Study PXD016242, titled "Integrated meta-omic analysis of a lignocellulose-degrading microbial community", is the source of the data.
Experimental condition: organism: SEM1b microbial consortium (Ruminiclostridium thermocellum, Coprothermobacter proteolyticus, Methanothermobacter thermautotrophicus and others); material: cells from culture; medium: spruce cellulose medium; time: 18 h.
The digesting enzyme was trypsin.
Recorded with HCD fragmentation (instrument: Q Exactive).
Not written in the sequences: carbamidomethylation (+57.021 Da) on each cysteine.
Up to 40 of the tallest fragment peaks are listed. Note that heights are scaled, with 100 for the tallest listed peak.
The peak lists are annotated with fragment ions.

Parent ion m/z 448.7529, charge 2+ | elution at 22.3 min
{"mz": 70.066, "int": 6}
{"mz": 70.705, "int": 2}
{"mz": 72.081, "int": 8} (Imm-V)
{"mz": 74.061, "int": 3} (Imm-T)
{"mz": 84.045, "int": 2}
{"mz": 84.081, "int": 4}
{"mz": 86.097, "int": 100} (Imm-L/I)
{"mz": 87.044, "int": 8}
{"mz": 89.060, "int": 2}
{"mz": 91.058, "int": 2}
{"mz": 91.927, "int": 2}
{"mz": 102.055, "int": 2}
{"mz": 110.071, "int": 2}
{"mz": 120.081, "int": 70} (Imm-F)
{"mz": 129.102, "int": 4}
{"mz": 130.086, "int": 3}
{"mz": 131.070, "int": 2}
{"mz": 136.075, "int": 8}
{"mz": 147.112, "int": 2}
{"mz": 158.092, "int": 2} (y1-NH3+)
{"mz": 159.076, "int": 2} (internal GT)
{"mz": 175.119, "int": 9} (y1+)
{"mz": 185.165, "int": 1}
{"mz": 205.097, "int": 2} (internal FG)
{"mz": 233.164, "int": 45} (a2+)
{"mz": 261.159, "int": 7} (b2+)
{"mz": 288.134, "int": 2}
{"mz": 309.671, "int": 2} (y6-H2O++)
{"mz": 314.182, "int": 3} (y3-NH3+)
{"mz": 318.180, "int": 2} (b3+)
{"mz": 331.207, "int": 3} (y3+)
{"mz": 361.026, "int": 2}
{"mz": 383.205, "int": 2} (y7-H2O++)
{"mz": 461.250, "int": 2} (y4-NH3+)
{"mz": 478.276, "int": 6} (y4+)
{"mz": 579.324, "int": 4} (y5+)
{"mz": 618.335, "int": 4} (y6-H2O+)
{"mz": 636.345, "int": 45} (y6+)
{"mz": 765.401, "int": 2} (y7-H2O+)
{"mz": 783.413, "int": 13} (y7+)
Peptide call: LFGTFGVR - 99%
Monoisotopic mass: 895.4916 Da
Cleavages seen: 6 of 7
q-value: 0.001
Measured neutral mass: 895.491 Da
Residues whose order the peaks leave open: G6-V7